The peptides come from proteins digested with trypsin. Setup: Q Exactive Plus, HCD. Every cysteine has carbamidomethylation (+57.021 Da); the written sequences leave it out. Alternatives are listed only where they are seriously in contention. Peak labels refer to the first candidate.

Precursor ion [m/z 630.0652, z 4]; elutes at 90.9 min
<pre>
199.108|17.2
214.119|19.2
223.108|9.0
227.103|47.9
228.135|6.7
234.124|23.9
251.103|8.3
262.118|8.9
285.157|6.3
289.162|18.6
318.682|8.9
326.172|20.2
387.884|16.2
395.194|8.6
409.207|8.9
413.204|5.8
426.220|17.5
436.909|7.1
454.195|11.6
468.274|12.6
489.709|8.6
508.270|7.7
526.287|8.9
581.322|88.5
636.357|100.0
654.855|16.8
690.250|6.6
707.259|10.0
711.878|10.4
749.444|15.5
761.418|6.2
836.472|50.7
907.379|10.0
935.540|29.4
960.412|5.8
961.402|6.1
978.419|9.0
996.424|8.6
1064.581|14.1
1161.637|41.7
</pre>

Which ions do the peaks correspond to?
y6+ (636.357) | y11++ (581.322) | y8+ (836.472) | int. PE (227.103) | y11+ (1161.637) | y9+ (935.540) | int. NF-CO (234.124) | int. PEV (326.172) | int. VN (214.119) | y3+ (289.162) | y4+ (426.220) | int. PE-CO (199.108) | y12++ (654.855) | y11+++ (387.884) | y7+ (749.444) | y10+ (1064.581) | y9++ (468.274) | y13++ (711.878) | b7-H2O+ (707.259) | b9-H2O+ (907.379) | a2+ (223.108) | b10-H2O+ (978.419) | int. NF (262.118) | y6++ (318.682) | int. PEVSL (526.287) | b10+ (996.424) | b2+ (251.103) | y12+++ (436.909) | int. AVN (285.157) | y14++ (761.418) | int. PEVS (413.204)

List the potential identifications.
YSDNGSTLSAVNFPEVSLPLHGGR [0.99]

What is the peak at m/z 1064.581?
mz=1064.581; ion=y10+; description=the last 10 residues (EVSLPLHGGR), charge 1+

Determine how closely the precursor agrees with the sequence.
Error in ppm: +0.8 (calculated m/z 630.0647).

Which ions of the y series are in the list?
y3, y4, y6, y7, y8, y9, y10, y11, y12, y13 and y14.

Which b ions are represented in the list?
b2 and b10.